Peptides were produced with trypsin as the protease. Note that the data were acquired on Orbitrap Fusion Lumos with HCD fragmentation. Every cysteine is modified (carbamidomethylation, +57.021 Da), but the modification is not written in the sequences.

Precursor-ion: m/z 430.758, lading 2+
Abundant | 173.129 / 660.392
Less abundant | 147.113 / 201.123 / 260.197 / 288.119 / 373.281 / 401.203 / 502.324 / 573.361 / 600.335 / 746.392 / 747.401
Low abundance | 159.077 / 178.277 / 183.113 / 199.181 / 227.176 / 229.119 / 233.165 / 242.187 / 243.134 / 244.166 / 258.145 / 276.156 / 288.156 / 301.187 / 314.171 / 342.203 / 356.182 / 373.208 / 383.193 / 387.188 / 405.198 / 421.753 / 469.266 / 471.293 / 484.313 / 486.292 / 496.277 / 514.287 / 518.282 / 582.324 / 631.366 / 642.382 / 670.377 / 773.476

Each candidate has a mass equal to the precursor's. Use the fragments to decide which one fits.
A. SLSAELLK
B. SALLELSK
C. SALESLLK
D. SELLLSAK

Candidate A.

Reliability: 99%
What each peak is: 147.113 -> y_1, 159.077 -> internal SA, 173.129 -> a_2, 183.113 -> b_2-H2O, 199.181 -> internal LL-CO, 201.123 -> b_2, 227.176 -> internal LL, 242.187 -> y_2-H2O, 243.134 -> internal EL, 260.197 -> y_2, 288.119 -> internal SAE, 288.156 -> b_3, 314.171 -> internal AEL, 373.281 -> y_3, 401.203 -> internal LSAE, 421.753 -> prec-H2O++, 484.313 -> y_4-H2O, 502.324 -> y_4, 573.361 -> y_5, 642.382 -> y_6-H2O, 660.392 -> y_6, 773.476 -> y_7